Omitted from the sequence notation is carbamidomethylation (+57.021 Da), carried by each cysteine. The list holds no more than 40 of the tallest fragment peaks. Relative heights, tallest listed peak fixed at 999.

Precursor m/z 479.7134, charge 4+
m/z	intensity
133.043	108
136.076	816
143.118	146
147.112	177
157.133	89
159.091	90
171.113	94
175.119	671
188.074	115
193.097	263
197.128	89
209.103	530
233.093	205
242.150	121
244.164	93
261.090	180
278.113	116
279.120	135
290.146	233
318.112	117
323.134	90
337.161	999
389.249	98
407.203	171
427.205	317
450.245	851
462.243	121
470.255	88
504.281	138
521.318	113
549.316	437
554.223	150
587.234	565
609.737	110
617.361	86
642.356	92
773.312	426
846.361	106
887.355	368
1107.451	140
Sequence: AHQLVMEGYNWCHDR
Assignment confidence: 99%
Modified residues: only the fixed ones; Chemical formula: C82H118N26O24S2; Monoisotopic mass: 1914.8254 Da; Share of listed intensity explained: 78%; Cleavages seen: 11 of 14; Residues whose order the peaks leave open: A1-H2, M6-E7, G8-Y9
Peak identities: 133.043 imm C(cam); 136.076 imm Y; 159.091 imm W; 175.119 y1; 209.103 b2; 233.093 int(ME-28); 242.150 int(QL); 261.090 int(ME); 278.113 int(YN); 290.146 y2; 318.112 int(MEG); 337.161 b3; 427.205 y3; 450.245 b4; 521.318 a5; 549.316 b5; 554.223 y8^2+; 587.234 y4; 609.737 y9-18^2+; 773.312 y5; 887.355 y6; 1107.451 y8

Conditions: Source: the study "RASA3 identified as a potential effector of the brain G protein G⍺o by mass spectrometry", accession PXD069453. Organism of origin: Mus musculus. Conditions of this sample: material: whole brain lysate immunoprecipitate; treatment: control IgG IP; extract: gel plug in-gel tryptic digest. Enzymatic digestion was performed using trypsin. The instrument used was Q Exactive Plus.